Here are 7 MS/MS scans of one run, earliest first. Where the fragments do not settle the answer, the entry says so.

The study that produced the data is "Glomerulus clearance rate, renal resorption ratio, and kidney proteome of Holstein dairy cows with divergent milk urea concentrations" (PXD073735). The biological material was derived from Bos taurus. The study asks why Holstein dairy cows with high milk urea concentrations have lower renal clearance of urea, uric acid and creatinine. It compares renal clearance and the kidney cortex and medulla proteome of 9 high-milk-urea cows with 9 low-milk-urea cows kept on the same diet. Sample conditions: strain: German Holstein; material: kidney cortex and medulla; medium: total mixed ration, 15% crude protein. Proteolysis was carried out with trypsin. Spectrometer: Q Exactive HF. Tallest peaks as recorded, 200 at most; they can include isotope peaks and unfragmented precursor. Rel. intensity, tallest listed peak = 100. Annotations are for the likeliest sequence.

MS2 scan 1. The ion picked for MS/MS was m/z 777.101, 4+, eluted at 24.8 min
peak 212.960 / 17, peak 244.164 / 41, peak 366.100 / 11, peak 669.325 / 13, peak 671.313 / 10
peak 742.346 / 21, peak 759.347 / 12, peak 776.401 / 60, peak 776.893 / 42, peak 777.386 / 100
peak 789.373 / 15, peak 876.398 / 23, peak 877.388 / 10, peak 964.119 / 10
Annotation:
| m/z | ion |
|---|---|
| 244.164 | y2 +PK |
| 789.373 | y8 |
| 876.398 | y9 +S |
| 671.313 | b6 |
| 742.346 | b7 +A |
Best hit: DSRPSQAAGDNQGDEAKEQPFSGGTSQDPK with an M+1 precursor (prob. 0.55)

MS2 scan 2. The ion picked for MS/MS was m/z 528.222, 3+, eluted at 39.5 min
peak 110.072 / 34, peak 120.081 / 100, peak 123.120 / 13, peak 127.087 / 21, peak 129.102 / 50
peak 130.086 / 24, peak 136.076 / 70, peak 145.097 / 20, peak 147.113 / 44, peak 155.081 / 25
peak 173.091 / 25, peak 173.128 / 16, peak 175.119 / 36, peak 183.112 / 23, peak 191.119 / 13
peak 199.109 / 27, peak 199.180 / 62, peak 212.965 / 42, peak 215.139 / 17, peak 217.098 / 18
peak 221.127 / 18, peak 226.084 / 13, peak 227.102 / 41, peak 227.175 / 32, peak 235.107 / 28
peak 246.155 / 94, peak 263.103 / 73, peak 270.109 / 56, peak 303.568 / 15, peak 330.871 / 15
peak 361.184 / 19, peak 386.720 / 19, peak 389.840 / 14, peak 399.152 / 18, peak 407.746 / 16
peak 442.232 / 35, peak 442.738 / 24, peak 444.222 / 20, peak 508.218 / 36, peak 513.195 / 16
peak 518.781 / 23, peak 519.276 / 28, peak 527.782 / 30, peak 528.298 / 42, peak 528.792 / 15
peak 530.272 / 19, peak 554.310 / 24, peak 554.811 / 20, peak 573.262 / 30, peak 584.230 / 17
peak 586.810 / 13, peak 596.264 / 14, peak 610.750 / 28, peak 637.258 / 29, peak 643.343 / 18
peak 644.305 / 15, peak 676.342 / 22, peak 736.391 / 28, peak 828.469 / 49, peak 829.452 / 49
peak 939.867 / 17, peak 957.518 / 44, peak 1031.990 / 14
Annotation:
| m/z | ion |
|---|---|
| 175.119 | y1 +R |
| 246.155 | y2 +A |
| 361.184 | y3 +D |
| 508.218 | y4 +M(ox) |
| 637.258 | y5 +E |
| 610.750 | y11(2+) |
| 263.103 | b2 +FD |
| 444.222 | y4-64 |
| 573.262 | y5-64 |
| 235.107 | a2 |
| 270.109 | int(PGD) |
| 399.152 | int(PGDE) |
| 513.195 | int(PGDEN) |
| 584.230 | int(PGDENA) |
| 120.081 | immonium F |
Best hit: FDVPGDENAEM(ox)DAR with an M+1 precursor (prob. 0.99)

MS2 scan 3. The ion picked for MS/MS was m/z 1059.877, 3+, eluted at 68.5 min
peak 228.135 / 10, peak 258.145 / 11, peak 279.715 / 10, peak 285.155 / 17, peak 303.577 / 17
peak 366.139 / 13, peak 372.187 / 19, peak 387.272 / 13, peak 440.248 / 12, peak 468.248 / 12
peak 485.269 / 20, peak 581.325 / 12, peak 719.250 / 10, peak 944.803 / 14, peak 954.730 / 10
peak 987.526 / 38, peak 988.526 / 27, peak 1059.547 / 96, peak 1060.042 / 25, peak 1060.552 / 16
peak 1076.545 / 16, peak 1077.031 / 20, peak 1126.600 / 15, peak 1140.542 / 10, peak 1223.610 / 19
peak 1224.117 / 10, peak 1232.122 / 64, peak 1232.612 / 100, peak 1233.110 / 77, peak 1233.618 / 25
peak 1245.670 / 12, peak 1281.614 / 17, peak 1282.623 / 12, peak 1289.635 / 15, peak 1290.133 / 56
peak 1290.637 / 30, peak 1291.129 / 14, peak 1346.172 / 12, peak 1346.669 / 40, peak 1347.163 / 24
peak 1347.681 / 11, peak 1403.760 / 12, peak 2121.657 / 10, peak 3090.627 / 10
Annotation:
| m/z | ion |
|---|---|
| 387.272 | y3 +VLR |
| 987.526 | y9 |
| 1076.545 | y20(2+) |
| 1232.122 | y23(2+) +PDV |
| 1289.635 | y24(2+) +D |
| 1346.172 | y25(2+) +I |
| 258.145 | b3 +SLG |
| 372.187 | b4 +N |
| 485.269 | b5 +I |
| 1223.610 | y23-17(2+) |
| 468.248 | b5-17 |
| 581.325 | b6-17 |
| 228.135 | int(NI) |
| 285.155 | int(LGN) |
| 988.526 | y9+i |
| 1224.117 | y23-17(2+)+i |
| 1290.133 | y24(2+)+i |
| 1290.637 | y24(2+)+2i |
| 1291.129 | y24(2+)+3i |
| 1346.669 | y25(2+)+i |
| 1347.163 | y25(2+)+2i |
Best hit: SLGNIIDPDVVINGGQDHSKEPPYGADVLR with an M+2 precursor (prob. 0.90)

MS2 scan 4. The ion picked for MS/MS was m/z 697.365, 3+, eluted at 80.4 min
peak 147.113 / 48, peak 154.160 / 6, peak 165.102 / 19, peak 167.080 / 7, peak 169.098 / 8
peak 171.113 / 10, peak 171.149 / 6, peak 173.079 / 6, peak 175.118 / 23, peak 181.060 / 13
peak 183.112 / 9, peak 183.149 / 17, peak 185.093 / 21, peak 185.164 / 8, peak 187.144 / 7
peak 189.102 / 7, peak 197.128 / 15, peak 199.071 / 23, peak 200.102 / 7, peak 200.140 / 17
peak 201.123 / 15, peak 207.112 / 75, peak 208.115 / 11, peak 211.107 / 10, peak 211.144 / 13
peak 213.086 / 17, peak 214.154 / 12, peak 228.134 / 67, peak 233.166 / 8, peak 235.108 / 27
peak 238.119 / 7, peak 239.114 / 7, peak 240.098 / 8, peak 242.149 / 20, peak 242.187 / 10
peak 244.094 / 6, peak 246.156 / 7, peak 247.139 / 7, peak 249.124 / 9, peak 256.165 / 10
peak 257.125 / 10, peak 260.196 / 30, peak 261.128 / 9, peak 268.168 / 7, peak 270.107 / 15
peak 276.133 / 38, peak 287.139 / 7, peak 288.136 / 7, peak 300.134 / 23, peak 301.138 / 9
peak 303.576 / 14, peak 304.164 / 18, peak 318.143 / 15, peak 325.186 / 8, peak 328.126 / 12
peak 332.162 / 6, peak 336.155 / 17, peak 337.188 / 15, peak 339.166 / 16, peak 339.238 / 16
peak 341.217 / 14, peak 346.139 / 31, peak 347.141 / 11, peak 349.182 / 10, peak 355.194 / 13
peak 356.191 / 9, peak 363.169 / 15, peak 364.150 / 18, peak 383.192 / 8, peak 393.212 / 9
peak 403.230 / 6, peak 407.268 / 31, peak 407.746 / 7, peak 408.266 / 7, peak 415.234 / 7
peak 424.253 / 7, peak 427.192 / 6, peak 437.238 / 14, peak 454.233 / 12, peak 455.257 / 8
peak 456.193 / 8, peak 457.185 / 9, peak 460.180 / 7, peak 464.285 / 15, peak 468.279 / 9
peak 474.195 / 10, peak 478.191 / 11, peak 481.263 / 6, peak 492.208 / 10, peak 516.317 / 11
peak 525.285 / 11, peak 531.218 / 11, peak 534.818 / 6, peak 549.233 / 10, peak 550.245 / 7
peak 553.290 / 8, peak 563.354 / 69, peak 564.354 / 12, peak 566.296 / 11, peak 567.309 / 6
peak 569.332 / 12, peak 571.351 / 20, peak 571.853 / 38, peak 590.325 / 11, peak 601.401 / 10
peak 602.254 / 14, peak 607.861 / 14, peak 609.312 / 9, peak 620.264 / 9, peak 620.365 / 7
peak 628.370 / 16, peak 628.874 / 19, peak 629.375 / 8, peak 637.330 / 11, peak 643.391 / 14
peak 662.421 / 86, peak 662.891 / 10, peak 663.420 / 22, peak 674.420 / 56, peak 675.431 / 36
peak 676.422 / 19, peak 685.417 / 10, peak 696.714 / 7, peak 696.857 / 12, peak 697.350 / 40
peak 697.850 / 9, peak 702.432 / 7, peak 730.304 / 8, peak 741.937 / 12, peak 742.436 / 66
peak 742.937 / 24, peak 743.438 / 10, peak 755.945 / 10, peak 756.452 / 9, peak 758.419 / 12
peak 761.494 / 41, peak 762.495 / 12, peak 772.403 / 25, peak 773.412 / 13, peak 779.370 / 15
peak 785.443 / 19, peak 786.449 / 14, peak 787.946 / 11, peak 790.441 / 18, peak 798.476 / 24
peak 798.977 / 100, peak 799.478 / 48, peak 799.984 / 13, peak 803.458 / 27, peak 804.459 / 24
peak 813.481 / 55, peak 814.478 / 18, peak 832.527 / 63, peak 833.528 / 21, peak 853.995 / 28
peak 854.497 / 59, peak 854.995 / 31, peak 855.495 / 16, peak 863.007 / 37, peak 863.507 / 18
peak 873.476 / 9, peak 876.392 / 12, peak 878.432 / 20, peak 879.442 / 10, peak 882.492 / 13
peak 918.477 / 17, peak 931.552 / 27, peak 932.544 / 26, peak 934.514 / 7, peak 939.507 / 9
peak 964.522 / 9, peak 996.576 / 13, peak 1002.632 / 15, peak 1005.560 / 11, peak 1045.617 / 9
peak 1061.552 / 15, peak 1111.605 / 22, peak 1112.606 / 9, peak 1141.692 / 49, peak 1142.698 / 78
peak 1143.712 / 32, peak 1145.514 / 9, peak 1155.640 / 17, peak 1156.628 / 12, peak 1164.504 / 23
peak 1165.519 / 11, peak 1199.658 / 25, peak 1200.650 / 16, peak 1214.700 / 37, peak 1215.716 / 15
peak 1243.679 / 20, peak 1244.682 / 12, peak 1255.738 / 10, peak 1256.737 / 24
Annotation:
| m/z | ion |
|---|---|
| 147.113 | y1 +K |
| 260.196 | y2 +L |
| 407.268 | y3 +F |
| 563.354 | y5 +GV |
| 662.421 | y6 +V |
| 761.494 | y7 +V |
| 832.527 | y8 +A |
| 1002.632 | y10 +GL |
| 1214.700 | y12 +PD |
| 607.861 | y12(2+) |
| 478.191 | b5 |
| 549.233 | b6 +A |
| 620.264 | b7 +A |
| 876.392 | b9 +QQ |
| 242.187 | y2-18 |
| 662.891 | y13-18(2+) |
| 460.180 | b5-18 |
| 531.218 | b6-18 |
| 602.254 | b7-18 |
| 242.149 | int(GLA) |
| 256.165 | int(VVG) |
| 270.107 | int(PDG) |
| 304.164 | int(GVF) |
| 341.217 | int(GLAV) |
| 383.192 | int(PDGL) |
| 403.230 | int(VGVF) |
| 564.354 | y5+i |
| 663.420 | y6+i |
| 762.495 | y7+i |
| 833.528 | y8+i |
Best hit: GDFGTAAQQPDGLAVVGVFLK (prob. 0.99)

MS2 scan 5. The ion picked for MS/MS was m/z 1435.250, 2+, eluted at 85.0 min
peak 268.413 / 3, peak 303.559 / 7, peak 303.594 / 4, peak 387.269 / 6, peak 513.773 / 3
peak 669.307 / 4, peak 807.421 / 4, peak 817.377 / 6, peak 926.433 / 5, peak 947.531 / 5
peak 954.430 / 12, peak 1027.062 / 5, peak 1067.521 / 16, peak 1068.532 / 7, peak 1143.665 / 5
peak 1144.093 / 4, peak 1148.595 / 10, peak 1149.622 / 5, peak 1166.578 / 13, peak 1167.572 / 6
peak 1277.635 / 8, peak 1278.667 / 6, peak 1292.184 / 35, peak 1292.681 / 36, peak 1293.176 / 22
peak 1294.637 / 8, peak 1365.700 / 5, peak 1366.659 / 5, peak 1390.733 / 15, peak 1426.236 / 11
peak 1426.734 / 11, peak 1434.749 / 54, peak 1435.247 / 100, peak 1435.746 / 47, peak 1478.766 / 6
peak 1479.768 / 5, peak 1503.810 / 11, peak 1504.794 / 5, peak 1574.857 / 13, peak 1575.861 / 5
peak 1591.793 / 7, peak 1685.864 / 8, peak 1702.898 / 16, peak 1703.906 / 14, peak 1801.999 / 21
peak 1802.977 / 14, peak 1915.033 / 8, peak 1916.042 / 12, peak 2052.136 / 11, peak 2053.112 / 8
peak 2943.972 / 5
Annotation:
| m/z | ion |
|---|---|
| 387.269 | y3 +VIR |
| 947.531 | y8 |
| 1148.595 | y10 +NS |
| 1277.635 | y11 +E |
| 1390.733 | y12 +I |
| 1503.810 | y13 +I |
| 1574.857 | y14 +A |
| 1702.898 | y15 +Q |
| 1801.999 | y16 +V |
| 1915.033 | y17 +L |
| 2052.136 | y18 +H |
| 1292.184 | y23(2+) |
| 817.377 | b8 |
| 954.430 | b9 +H |
| 1067.521 | b10 +L |
| 1166.578 | b11 +V |
| 1294.637 | b12 +Q |
| 1365.700 | b13 +A |
| 1478.766 | b14 +I |
| 1685.864 | y15-17 |
| 926.433 | a9 |
| 1426.236 | parent-17(2+) |
| 1434.749 | parent(2+) |
| 1068.532 | b10+i |
| 1167.572 | b11+i |
| 1292.681 | y23(2+)+i |
| 1293.176 | y23(2+)+2i |
| 1426.734 | parent-17(2+)+i |
| 1435.247 | parent(2+)+i |
| 1435.746 | parent(2+)+2i |
| 1479.768 | b14+i |
| 1575.861 | y14+i |
| 1703.906 | y15+i |
| 1916.042 | y17+i |
Best hit: LGDPAEYAHLVQAIIENSFLNGEVIR with an M+1 precursor (prob. 0.90)

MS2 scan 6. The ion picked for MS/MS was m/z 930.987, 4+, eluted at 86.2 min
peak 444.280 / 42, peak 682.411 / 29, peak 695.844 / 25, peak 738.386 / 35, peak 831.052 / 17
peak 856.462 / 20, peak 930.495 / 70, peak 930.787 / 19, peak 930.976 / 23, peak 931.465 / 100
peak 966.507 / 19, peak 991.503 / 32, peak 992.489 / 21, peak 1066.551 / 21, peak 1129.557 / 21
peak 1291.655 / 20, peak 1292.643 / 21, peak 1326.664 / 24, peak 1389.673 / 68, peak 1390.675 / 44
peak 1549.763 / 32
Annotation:
| m/z | ion |
|---|---|
| 444.280 | y4 |
| 738.386 | y6 +FM(ox) |
| 966.507 | y8 +DL |
| 1129.557 | y9 +Y |
| 1389.673 | y11 +PY |
| 682.411 | b6 |
| 1390.675 | y11+i |
Best hit: LVLEQVVTSIASVADTAEEKFVPYYDLFM(ox)PSLK with an M+2 precursor (prob. 0.60)

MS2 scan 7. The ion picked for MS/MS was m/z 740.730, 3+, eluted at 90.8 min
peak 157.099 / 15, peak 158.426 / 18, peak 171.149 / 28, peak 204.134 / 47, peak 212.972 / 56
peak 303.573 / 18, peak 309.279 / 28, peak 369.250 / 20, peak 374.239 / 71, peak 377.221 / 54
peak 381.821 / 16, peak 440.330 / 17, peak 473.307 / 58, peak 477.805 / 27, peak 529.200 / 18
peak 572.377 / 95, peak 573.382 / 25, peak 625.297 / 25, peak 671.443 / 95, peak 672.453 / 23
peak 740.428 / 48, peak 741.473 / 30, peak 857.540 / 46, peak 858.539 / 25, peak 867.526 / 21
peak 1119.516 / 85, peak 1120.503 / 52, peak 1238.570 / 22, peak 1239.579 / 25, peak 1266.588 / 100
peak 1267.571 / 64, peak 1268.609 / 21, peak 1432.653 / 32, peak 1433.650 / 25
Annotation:
| m/z | ion |
|---|---|
| 204.134 | y2 +GK |
| 374.239 | y4 +GL |
| 473.307 | y5 +V |
| 572.377 | y6 +V |
| 671.443 | y7 +V |
| 857.540 | y9 +SV |
| 477.805 | y10(2+) +P |
| 1119.516 | b9 |
| 1266.588 | b10 +F |
| 1432.653 | b12-18 |
| 369.250 | int(VVGL) |
| 529.200 | int(HEDF) |
| 573.382 | y6+i |
| 858.539 | y9+i |
| 1433.650 | b12-18+i |
Best hit: RTFYGLHEDFPSVVVVGLGK (prob. 0.90)